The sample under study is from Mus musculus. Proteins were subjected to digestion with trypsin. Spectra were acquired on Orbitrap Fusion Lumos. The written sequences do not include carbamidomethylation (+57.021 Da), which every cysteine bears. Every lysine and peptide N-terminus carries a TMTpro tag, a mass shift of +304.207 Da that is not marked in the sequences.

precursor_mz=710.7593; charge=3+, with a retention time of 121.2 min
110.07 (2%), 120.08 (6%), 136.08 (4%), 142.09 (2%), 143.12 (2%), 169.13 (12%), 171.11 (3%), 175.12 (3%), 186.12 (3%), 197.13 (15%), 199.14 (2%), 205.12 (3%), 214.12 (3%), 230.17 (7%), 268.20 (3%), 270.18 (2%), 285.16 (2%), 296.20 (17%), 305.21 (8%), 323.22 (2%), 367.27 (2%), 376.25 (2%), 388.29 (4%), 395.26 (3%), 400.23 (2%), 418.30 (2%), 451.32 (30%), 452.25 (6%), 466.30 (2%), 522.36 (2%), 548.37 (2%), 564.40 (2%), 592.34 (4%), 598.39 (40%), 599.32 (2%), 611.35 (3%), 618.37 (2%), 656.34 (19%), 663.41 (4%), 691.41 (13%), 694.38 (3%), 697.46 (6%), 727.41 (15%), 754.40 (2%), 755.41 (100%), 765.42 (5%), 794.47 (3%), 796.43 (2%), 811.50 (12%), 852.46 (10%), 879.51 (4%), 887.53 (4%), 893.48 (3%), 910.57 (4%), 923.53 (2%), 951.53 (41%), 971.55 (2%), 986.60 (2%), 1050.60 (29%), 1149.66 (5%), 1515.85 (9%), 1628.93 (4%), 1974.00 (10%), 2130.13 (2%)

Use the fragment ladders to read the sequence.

For precursor m/z 710.7593 and charge 3+: neutral mass 2129.256 Da.

The y ions, taken from the C-terminus, build up from water plus a proton (19.018):
y1 451.32: +432.30 = K(+304.21)
y2 598.39: +147.07 = F
y3 697.46: +99.07 = V
y4 811.50: +114.04 = N
y5 910.57: +99.07 = V
Remainder from the last y ion to MH+: 1219.69 = a gap, not read here

b series read N-terminus first; origin at a proton (1.007):
b1 452.25: +451.24 = M(+15.99) with the terminal +304.21
b2 599.32: +147.07 = F
b3 656.34: +57.02 = G
b4 755.41: +99.07 = V
b5 852.46: +97.05 = P
b6 951.53: +99.07 = V
b7 1050.60: +99.07 = V
b8 1149.66: +99.06 = V

Between the cleavages of b 1149.66 and y 910.57, by the precursor mass: 71.04 = A

Record: peptide M(ox)FGVPVVVAVNVFK, matched; mass 2129.257 Da, calculated.

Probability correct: 99%
What each peak is:
ion	m/z
F immonium	120.08
int(VA-CO)	143.12
int(VP-CO)	169.13
int(VA)	171.11
int(VN-CO)	186.12
int(VP)	197.13
int(VV)	199.14
int(VN)	214.12
int(VVA)	270.18
int(AVN)	285.16
int(VPV)	296.20
intact tag	305.21
int(VPVV)	395.26
y1	451.32
b1	452.25
int(PVVVA)	466.30
b3-CH4SO	592.34
y2	598.39
b2	599.32
b3	656.34
b4-CH4SO	691.41
y3	697.46
a4	727.41
b4	755.41
y4-NH3	794.47
y4	811.50
b5	852.46
b6-CH4SO	887.53
y5	910.57
a6	923.53
b6	951.53
b7-CH4SO	986.60
b7	1050.60
b8	1149.66
b12-NH3	1515.85